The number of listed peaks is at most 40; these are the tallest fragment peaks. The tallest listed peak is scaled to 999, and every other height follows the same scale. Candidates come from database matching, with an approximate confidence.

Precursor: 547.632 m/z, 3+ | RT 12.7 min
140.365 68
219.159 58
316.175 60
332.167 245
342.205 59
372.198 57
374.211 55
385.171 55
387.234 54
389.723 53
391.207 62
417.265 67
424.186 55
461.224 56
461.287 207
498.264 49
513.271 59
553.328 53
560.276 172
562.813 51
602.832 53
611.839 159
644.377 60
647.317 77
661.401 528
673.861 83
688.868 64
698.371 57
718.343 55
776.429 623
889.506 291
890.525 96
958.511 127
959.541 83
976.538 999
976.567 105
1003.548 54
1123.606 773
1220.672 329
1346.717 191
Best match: FVSSPFSLDLSGTKR (0.99)
Theoretical neutral mass: 1639.8570 Da
Explained intensity: 66%
Bond coverage: 7 of 14
Neutral mass: 1639.874 Da
Ions assigned:
| m/z | ion |
|---|---|
| 461.287 | y_4+ |
| 661.401 | y_6+ |
| 776.429 | y_7+ |
| 889.506 | y_8+ |
| 976.538 | y_9+ |
| 1123.606 | y_10+ |
| 1220.672 | y_11+ |
| 387.234 | y_3-NH3+ |
| 644.377 | y_6-NH3+ |
| 688.868 | y_13-H2O++ |
| 647.317 | b_6-H2O+ |
| 342.205 | internal-LDL |
| 560.276 | internal-PFSLD |

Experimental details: The proteins were cleaved with trypsin.